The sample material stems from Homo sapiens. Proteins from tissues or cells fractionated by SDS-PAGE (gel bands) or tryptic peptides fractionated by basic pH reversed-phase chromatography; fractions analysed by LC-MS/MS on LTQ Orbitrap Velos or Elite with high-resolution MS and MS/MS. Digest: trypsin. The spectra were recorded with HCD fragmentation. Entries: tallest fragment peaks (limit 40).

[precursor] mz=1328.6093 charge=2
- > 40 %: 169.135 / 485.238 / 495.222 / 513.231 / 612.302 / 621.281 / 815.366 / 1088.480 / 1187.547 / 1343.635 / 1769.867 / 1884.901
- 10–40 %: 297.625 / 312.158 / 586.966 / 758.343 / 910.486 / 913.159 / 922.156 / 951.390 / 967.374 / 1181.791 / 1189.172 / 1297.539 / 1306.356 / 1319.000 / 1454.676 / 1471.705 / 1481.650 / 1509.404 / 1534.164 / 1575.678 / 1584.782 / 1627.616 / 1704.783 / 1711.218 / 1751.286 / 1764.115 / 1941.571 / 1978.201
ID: DSGGPVVC(+57.02)N(+0.98)GQLQGVVSWGHGC(+57.02)AWK [very strong]
Precursor error: +3.1 ppm | Protein: Trypsin-3 (PRSS3, P35030) | Measured neutral mass: 2655.204 Da | Stretches of unproven order: D1-V6, G10-Q11, G14-V15, S17-W18, G21-K25
Ions assigned:
621.281 → y5
758.343 → y6
815.366 → y7
1088.480 → y9
1187.547 → y10
1343.635 → y12
1471.705 → y13
1584.782 → y14
1769.867 → y16
1884.901 → y17
513.231 → b6
612.302 → b7
1454.676 → y13-17
495.222 → b6-18
485.238 → a6